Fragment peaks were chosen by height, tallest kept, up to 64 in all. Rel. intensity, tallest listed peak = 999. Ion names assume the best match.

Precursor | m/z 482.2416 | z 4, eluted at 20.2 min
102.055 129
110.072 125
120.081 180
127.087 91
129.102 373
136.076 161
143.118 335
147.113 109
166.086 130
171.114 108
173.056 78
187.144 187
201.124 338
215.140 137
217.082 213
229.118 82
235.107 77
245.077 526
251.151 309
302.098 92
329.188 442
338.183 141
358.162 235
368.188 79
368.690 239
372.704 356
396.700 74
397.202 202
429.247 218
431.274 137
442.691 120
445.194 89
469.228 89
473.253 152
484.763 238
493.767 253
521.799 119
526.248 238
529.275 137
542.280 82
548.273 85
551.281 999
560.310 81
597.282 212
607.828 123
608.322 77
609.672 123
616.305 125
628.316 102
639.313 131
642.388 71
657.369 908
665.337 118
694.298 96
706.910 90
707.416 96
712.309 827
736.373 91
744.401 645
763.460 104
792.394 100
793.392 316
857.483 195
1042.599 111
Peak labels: 551.281 = y9(2+), 657.369 = y5, 712.309 = b7, 744.401 = y6, 245.077 = int DE, 329.188 = y5(2+), 129.102 = y1-H2O, 372.704 = y6(2+), 201.124 = int LS, 251.151 = b2, 493.767 = y8(2+), 526.248 = b5, 484.763 = y8-H2O(2+), 358.162 = int IDE, 429.247 = y7(2+), 217.082 = int DE-CO, 597.282 = b6, 857.483 = y7, 338.183 = b3, 431.274 = y3, 102.055 = immonium E, 110.072 = immonium H, 607.828 = y10(2+), 665.337 = y11(2+), 147.113 = y1, 694.298 = b7-H2O, 445.194 = int DELS, 469.228 = b4, 229.118 = int DI, 542.280 = y9-H2O(2+), 560.310 = y4
Proposed peptide: LHSMGADIDELSPEQRK - 0.99
PTMs: none
Formula: C80H132N24O29S
Monoisotopic mass: 1924.9313 Da
Mass error: +3.1 ppm
Protein: S-inosyl-L-homocysteine hydrolase (ahcY, Q6LYR8)
Protein's organism: Methanococcus maripaludis
Order taken from the database: L1-H2, Q15-R16

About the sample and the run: The study's record names Nitratidesulfovibrio vulgaris str. Hildenborough and Methanococcus maripaludis S2. Sample conditions: treatment: monoculture; material: whole cells; medium: CCMA medium, anaerobic, 37 °C; time: stationary phase. Digested with trypsin. How were the spectra acquired? On Orbitrap Exploris 480, using HCD.